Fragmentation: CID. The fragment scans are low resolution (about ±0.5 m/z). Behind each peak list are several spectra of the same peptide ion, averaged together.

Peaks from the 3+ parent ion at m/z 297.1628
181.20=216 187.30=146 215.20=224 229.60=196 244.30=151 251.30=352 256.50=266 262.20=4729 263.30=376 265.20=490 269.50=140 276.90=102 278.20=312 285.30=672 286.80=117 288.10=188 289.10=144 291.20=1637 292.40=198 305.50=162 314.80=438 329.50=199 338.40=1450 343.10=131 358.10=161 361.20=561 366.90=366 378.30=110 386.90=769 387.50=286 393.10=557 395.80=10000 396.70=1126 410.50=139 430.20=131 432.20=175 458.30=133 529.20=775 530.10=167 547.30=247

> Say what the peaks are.
262.20 [y2+ +SR], 361.20 [y3+ +V], 181.20 [y3++], 547.30 [y5+ +DA], 338.40 [y6++ +K], 395.80 [y7++ +D], 215.20 [b2+ +VD], 314.80 [b6++], 291.20 [parent-H2O+++]

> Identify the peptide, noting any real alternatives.
VDKDAVSR
Est. probability: 99%

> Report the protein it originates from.
Asparagine--tRNA ligase (asnS, P0A8M0), residues 292 to 299.

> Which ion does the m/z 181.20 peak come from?
mz=181.20; ion=y3++; description=the last 3 residues (VSR), charge 2+

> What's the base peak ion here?
Ion: y7++. m/z: 395.80. Corresponds to the last 7 residues (DKDAVSR), charge 2+.

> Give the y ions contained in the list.
y2, y3, y5, y6 and y7.